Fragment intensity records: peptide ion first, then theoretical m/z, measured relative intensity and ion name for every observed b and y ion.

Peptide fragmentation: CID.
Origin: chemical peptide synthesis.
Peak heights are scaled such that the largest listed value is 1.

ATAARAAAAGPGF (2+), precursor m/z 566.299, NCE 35
• peak 223.1077 0.02 (y2)
• peak 320.1605 0.30 (y3)
• peak 377.1819 0.69 (y4)
• peak 378.2116 0.13 (b9^2)
• peak 448.2191 0.47 (y5)
• peak 455.2487 0.04 (b11^2)
• peak 471.2674 0.05 (b5)
• peak 480.2565 0.06 (y11^2)
• peak 483.7594 0.30 (b12^2)
• peak 519.2562 0.41 (y6)
• peak 530.7803 0.05 (y12^2)
• peak 542.3045 0.08 (b6)
• peak 590.2933 0.05 (y7)
• peak 613.3416 0.44 (b7)
• peak 661.3304 0.06 (y8)
• peak 684.3787 0.65 (b8)
• peak 755.4158 1.00 (b9)
• peak 812.4373 0.41 (b10)
• peak 817.4315 0.03 (y9)
• peak 888.4686 0.02 (y10)
• peak 959.5057 0.03 (y11)

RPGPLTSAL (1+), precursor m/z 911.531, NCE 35
• peak 254.1611 0.11 (b2)
• peak 311.1826 0.06 (b3)
• peak 391.2187 0.04 (y4)
• peak 408.2354 0.03 (b4)
• peak 504.3028 0.03 (y5)
• peak 521.3195 0.13 (b5)
• peak 601.3555 0.20 (y6)
• peak 622.3671 0.13 (b6)
• peak 658.3770 0.13 (y7)
• peak 709.3992 0.18 (b7)
• peak 755.4298 1.00 (y8)
• peak 780.4363 0.97 (b8)

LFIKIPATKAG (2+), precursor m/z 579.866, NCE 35
• peak 261.1598 0.46 (b2)
• peak 275.1714 0.06 (y3)
• peak 329.2001 0.04 (y7^2)
• peak 356.7415 0.01 (b6^2)
• peak 374.2438 0.19 (b3)
• peak 376.2191 0.06 (y4)
• peak 392.2600 0.12 (b7^2)
• peak 393.2476 0.03 (y8^2)
• peak 442.7838 0.01 (b8^2)
• peak 447.2562 0.03 (y5)
• peak 449.7896 0.32 (y9^2)
• peak 502.3388 0.22 (b4)
• peak 506.8313 0.13 (b9^2)
• peak 523.3239 0.18 (y10^2)
• peak 542.3499 0.54 (b10^2)
• peak 544.3090 1.00 (y6)
• peak 615.4229 0.62 (b5)
• peak 657.3930 0.48 (y7)
• peak 712.4756 0.03 (b6)
• peak 783.5127 0.13 (b7)
• peak 785.4880 0.37 (y8)
• peak 884.5604 0.40 (b8)
• peak 898.5720 0.32 (y9)
• peak 1012.6553 0.06 (b9)
• peak 1045.6405 0.01 (y10)

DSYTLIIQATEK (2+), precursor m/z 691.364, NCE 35
• peak 276.1554 0.08 (y2)
• peak 366.1296 0.03 (b3)
• peak 377.2031 0.26 (y3)
• peak 448.2402 0.48 (y4)
• peak 467.1772 0.14 (b4)
• peak 508.8029 0.01 (y9^2)
• peak 576.2988 0.59 (y5)
• peak 580.2613 0.33 (b5)
• peak 590.3346 0.16 (y10^2)
• peak 802.4669 1.00 (y7)
• peak 806.4294 0.37 (b7)
• peak 915.5510 0.30 (y8)
• peak 934.4880 0.19 (b8)
• peak 1005.5251 0.23 (b9)
• peak 1016.5986 0.23 (y9)
• peak 1106.5729 0.13 (b10)
• peak 1179.6620 0.02 (y10)
• peak 1235.6154 0.03 (b11)

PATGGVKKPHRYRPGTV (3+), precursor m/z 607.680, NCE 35
• peak 270.1448 0.02 (b3)
• peak 483.2562 0.02 (b6)
• peak 493.2700 0.01 (y8^2)
• peak 529.3093 0.02 (y5)
• peak 541.7963 0.09 (y9^2)
• peak 565.3331 0.02 (b11^2)
• peak 669.8913 0.18 (y11^2)
• peak 692.3726 0.02 (y6)
• peak 719.4255 0.08 (y12^2)
• peak 724.9153 0.03 (b13^2)
• peak 739.4461 0.02 (b8)
• peak 747.9362 0.18 (y13^2)
• peak 776.4470 0.44 (y14^2)
• peak 826.9708 1.00 (y15^2)
• peak 862.4894 0.28 (y16^2)

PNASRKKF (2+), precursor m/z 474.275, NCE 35
• peak 166.0863 0.02 (y1)
• peak 212.1030 0.06 (b2)
• peak 283.1401 0.04 (b3)
• peak 294.1812 0.09 (y2)
• peak 327.6877 0.02 (b6^2)
• peak 368.7269 0.02 (y6^2)
• peak 391.7352 1.00 (b7^2)
• peak 422.2762 0.02 (y3)
• peak 425.7483 0.13 (y7^2)
• peak 526.2732 0.02 (b5)
• peak 654.3682 0.18 (b6)
• peak 665.4093 0.06 (y5)
• peak 736.4464 0.08 (y6)
• peak 850.4894 0.03 (y7)

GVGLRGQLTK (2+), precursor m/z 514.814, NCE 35
• peak 147.1128 0.05 (y1)
• peak 157.0972 0.03 (b2)
• peak 214.1186 0.03 (b3)
• peak 248.1605 0.29 (y2)
• peak 327.2027 0.03 (b4)
• peak 361.2445 0.12 (y3)
• peak 391.2376 0.03 (b8^2)
• peak 408.2585 0.03 (y7^2)
• peak 436.7693 0.51 (y8^2)
• peak 441.7614 0.18 (b9^2)
• peak 483.3038 0.17 (b5)
• peak 486.3035 0.07 (y9^2)
• peak 489.3031 0.02 (y4)
• peak 540.3253 0.04 (b6)
• peak 546.3246 0.13 (y5)
• peak 668.3839 0.31 (b7)
• peak 702.4257 0.10 (y6)
• peak 781.4679 1.00 (b8)
• peak 815.5098 0.02 (y7)
• peak 872.5312 0.29 (y8)
• peak 882.5156 0.94 (b9)

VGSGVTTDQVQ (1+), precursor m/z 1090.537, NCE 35
• peak 400.2191 0.02 (b5)
• peak 501.2667 0.03 (b6)
• peak 590.2780 0.03 (y5)
• peak 602.3144 0.05 (b7)
• peak 691.3257 0.08 (y6)
• peak 717.3414 0.21 (b8)
• peak 790.3941 0.01 (y7)
• peak 845.4000 0.31 (b9)
• peak 847.4156 0.03 (y8)
• peak 934.4476 0.05 (y9)
• peak 944.4683 1.00 (b10)
• peak 991.4691 0.02 (y10)